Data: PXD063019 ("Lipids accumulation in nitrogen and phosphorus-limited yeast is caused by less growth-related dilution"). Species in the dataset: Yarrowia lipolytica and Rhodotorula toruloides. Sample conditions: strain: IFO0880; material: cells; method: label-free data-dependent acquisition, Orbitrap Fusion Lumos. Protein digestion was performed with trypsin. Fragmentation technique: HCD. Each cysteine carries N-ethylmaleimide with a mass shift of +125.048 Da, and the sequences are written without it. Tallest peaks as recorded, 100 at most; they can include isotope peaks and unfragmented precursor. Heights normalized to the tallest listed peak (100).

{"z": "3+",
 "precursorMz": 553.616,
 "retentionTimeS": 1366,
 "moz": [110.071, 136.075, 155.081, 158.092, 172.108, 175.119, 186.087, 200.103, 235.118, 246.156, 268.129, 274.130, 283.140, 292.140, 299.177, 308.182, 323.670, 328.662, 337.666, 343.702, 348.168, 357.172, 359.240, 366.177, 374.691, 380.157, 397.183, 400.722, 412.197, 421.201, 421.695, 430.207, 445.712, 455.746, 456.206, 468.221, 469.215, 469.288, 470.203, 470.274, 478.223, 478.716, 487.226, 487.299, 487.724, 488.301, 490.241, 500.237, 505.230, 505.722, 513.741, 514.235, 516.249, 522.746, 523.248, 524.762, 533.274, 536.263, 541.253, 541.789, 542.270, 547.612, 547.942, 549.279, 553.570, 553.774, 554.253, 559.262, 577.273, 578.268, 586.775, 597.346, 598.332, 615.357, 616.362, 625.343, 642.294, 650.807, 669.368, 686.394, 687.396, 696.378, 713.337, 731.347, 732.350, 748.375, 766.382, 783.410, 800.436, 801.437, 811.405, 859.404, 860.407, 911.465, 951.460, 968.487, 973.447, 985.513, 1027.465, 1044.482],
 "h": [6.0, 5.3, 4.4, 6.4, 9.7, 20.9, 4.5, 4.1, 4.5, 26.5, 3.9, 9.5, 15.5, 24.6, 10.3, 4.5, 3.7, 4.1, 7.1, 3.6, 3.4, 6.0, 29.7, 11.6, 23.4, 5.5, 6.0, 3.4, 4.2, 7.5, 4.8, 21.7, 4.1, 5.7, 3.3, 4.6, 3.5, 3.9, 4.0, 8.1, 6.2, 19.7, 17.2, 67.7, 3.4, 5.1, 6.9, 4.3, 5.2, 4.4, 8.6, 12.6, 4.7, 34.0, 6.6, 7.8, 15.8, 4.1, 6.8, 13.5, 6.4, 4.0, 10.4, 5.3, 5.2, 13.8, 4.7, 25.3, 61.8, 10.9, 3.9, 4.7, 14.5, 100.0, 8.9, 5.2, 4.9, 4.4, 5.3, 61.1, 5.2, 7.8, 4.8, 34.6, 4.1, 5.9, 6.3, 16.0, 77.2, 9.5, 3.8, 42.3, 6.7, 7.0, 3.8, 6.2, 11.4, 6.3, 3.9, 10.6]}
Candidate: GPHPTSPGQNAQQLAR 0.99
Modified residues: none | Molecular formula: C69H111N25O23 | Theoretical neutral mass: 1657.8285 Da | Share of listed intensity explained: 85% | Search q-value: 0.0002 | Observed mass: 1657.826 Da | Order not fixed by the main ion series: G1-P2, P4-T5
What each peak is: 110.071 [Imm-H]; 155.081 [b2+]; 158.092 [y1-NH3+]; 172.108 [int(AQ-CO)]; 175.119 [y1+]; 186.087 [int(GQ)]; 200.103 [int(AQ)]; 235.118 [int(PH)]; 246.156 [y2+]; 274.130 [b3-H2O+]; 283.140 [int(PGQ)]; 292.140 [b3+]; 308.182 [y5++]; 328.662 [b7-H2O++]; 337.666 [b7++]; 343.702 [y6++]; 357.172 [b8-H2O++]; 359.240 [y3+]; 366.177 [b8++]; 397.183 [int(PGQN)]; 400.722 [y7++]; 421.201 [b9-H2O++]; 421.695 [b9-NH3++]; 430.207 [b9++]; 468.221 [int(PGQNA)]; 469.288 [y4-H2O+]; 470.274 [y4-NH3+]; 478.223 [b10-H2O++]; 478.716 [b10-NH3++]; 487.226 [b10++]; 487.299 [y4+]; 487.724 [b10++ 13C]; 488.301 [y4+ 13C]; 490.241 [b5+]; 513.741 [b11-H2O++]; 514.235 [b11-NH3++]; 522.746 [b11++]; 523.248 [b11++ 13C]; 533.274 [y10-NH3++]; 541.789 [y10++]; 547.612 [parent-H2O+++]; 547.942 [parent-NH3+++]; 549.279 [a6+]; 559.262 [b6-H2O+]; 577.273 [b6+]; 578.268 [b12-NH3++]; 586.775 [b12++]; 598.332 [y5-NH3+]; 615.357 [y5+]; 616.362 [y5+ 13C]; 642.294 [b13-NH3++]; 650.807 [b13++]; 669.368 [y6-NH3+]; 686.394 [y6+]; 687.396 [y6+ 13C]; 713.337 [b8-H2O+]; 731.347 [b8+]; 732.350 [b8+ 13C]; 783.410 [y7-NH3+]; 800.436 [y7+]; 801.437 [y7+ 13C]; 859.404 [b9+]; 860.407 [b9+ 13C]; 911.465 [y8-NH3+]; 968.487 [y9-NH3+]; 973.447 [b10+]; 985.513 [y9+]; 1027.465 [b11-NH3+]; 1044.482 [b11+]